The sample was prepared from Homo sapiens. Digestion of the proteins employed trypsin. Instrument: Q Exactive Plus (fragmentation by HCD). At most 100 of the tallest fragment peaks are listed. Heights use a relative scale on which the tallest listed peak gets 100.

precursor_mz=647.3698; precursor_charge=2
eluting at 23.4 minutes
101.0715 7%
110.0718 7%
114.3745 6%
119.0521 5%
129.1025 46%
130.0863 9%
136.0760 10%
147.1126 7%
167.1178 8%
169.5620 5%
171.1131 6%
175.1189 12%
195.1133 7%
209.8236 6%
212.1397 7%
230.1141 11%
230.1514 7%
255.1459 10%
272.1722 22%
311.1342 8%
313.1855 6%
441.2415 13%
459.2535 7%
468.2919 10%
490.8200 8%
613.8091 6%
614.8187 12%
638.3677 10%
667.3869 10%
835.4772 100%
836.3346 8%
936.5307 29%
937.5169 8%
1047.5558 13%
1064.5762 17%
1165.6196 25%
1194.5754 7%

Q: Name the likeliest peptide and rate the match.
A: KTQTPAAQPVPR (confidence 99%)

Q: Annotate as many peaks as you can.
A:
- 101.0715: immonium Q
- 175.1189: y1
- 212.1397: b2-18
- 230.1141: internal TQ
- 230.1514: b2
- 255.1459: y2-17
- 272.1722: y2
- 441.2415: b4-18
- 459.2535: b4
- 468.2919: y4
- 638.3677: parent-18(2+)
- 667.3869: y6
- 835.4772: y8
- 936.5307: y9
- 1047.5558: y10-17
- 1064.5762: y10
- 1165.6196: y11

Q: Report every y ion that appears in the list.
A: y1, y2, y4, y6, y8, y9, y10 and y11.

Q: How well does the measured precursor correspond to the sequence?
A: theoretical_mz=647.3673; error=+3.8 ppm.